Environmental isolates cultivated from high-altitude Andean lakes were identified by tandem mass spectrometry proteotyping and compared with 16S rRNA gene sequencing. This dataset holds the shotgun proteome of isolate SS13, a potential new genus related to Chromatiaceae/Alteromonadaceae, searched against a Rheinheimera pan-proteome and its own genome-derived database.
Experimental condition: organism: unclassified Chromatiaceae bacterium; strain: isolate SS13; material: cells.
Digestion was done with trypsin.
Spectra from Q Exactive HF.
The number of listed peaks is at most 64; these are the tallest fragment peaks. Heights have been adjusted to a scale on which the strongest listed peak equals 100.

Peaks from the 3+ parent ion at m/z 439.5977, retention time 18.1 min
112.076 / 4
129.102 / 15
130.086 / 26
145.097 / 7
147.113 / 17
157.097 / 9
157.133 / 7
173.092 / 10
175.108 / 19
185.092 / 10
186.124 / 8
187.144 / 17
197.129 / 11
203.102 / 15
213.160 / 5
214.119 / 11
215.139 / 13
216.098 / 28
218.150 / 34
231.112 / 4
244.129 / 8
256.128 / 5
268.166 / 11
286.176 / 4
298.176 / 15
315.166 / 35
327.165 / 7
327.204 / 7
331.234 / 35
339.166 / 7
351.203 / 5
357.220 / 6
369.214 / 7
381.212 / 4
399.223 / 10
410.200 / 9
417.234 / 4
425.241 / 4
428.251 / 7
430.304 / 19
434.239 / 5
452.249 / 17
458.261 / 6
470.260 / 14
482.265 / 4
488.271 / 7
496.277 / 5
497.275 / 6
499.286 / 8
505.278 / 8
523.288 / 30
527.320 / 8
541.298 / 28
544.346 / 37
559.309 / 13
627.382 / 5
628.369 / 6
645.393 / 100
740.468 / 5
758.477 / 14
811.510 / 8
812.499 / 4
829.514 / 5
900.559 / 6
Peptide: TTLTAAITNVLAK
Confidence in the match: confident, 99%
Mods: none
Theoretical neutral mass: 1315.7711 Da
Precursor error: +0.1 ppm
Intensity explained: 79%
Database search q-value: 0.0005
Measured neutral mass: 1315.771 Da
Annotation: y1-H2O at 129.102, y1-NH3 at 130.086, int. TA-CO at 145.097, y1 at 147.113, int. TA at 173.092, a2 at 175.108, b2-H2O at 185.092, int. NV-CO at 186.124, int. TL-CO at 187.144, int. TL-H2O at 197.129, b2 at 203.102, int. VL at 213.160, int. NV at 214.119, int. TL at 215.139, int. TN at 216.098, y2 at 218.150, int. TAA at 244.129, int. LTA-H2O at 268.166, int. LTA at 286.176, b3-H2O at 298.176, int. TNV at 315.166, int. NVL at 327.204, y3 at 331.234, b4-H2O at 399.223, b4 at 417.234, int. ITNV at 428.251, y4 at 430.304, b5-H2O at 470.260, b5 at 488.271, y5-NH3 at 527.320, b6-H2O at 541.298, y5 at 544.346, b6 at 559.309, y6-H2O at 627.382, y6-NH3 at 628.369, y6 at 645.393, y7-H2O at 740.468, y7 at 758.477, y8-H2O at 811.510, y8 at 829.514, y9 at 900.559